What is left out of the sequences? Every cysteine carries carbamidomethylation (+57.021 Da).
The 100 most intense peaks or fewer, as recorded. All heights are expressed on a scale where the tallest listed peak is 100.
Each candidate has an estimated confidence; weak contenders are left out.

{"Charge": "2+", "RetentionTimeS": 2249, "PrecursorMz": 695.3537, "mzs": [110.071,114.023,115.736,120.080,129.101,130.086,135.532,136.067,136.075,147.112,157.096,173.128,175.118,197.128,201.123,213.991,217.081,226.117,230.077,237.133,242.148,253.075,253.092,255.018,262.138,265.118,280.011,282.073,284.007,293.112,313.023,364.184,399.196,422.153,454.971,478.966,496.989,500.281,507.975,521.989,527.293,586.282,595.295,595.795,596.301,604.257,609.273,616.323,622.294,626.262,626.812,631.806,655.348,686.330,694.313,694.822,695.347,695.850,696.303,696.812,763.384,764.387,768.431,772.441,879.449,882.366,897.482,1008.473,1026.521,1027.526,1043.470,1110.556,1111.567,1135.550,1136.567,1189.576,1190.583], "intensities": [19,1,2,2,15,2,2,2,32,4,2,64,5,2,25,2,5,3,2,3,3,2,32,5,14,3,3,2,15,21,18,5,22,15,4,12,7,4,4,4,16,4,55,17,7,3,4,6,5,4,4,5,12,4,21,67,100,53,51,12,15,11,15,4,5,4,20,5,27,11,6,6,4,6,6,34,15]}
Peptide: SIYEELQKHDK (confident)
Modifications: none
Chemical formula: C61H96N16O21
Monoisotopic mass: 1388.6936 Da
Species: Homo sapiens
Measured neutral mass: 1388.693 Da
Order not shown by the fragments: S1-I2
Assigned peaks:
  695.35 parent²⁺
  173.13 a2
  595.30 y9²⁺
  695.85 parent²⁺ iso1
  1189.58 y9
  253.09 int. HD
  136.08 imm(Y)
  1026.52 y8
  201.12 b2
  399.20 y3
  293.11 int. YE
  897.48 y7
  110.07 imm(H)
  595.80 y9²⁺ iso1
  527.29 y4
  422.15 int. YEE
  768.43 y6
  1190.58 y9 iso1
  129.10 y1-H2O
  262.14 y2
  655.35 y5
  1027.53 y8 iso1
  596.30 y9²⁺ iso2
  1110.56 b9-H2O
  622.29 b10²⁺
  879.45 y7-H2O
  364.18 b3
  147.11 y1
  1111.57 b9-H2O iso1
  586.28 y9-H2O²⁺
  604.26 b5-H2O
  265.12 int. YE-CO
  242.15 int. LQ
  130.09 y1-NH3

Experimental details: In terms of species, the sample is from Homo sapiens. Precursor fragmentation: HCD.